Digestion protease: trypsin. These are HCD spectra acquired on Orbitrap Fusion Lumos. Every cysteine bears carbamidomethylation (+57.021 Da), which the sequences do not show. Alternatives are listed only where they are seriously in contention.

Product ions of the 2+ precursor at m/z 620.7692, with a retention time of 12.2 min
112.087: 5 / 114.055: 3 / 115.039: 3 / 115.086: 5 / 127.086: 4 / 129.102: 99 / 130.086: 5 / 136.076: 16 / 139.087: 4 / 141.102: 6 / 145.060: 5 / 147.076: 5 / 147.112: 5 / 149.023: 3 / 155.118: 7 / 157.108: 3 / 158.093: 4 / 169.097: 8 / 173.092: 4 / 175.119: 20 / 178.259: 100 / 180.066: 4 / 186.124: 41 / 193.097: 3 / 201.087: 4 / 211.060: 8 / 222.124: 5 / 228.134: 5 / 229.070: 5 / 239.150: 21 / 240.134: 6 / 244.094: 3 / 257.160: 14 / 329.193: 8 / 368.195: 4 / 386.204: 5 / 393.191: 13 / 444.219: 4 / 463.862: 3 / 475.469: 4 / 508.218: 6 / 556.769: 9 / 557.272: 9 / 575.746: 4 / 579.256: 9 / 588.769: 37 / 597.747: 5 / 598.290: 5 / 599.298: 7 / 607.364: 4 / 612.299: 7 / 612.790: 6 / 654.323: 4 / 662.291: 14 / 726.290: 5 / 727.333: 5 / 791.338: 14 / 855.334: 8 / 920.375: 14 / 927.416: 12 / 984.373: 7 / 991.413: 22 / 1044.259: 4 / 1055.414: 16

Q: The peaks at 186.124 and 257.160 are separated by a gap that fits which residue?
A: A residue mass of 71.037, that of alanine (A), matches the observed gap of 71.036.

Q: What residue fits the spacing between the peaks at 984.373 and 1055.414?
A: A difference of 71.041 is observed; it matches alanine (A), residue mass 71.037.

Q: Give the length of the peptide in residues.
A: A total of 11 residues.

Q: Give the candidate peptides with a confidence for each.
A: {"GKAEEM(ox)ADAM(ox)R": 0.99}

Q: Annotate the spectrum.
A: y1 at 175.119, y3 at 393.191, y4 at 508.218, y5 at 579.256, y6 at 726.290, y7 at 855.334, y8 at 984.373, y9 at 1055.414, b2 at 186.124, b3 at 257.160, b4 at 386.204, y1-H2O at 157.108, y1-NH3 at 158.093, y3-CH4SO at 329.193, y4-CH4SO at 444.219, y6-CH4SO at 662.291, y7-CH4SO at 791.338, y8-CH4SO at 920.375, y9-CH4SO at 991.413, b2-NH3 at 169.097, b3-H2O at 239.150, b3-NH3 at 240.134, b4-H2O at 368.195, precursor-CH4SO++ at 588.769, imm(R-NH3) at 112.087

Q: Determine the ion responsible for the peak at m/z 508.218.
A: m/z 508.218 is labelled y4, which refers to the last 4 residues (DAMR), charge 1+.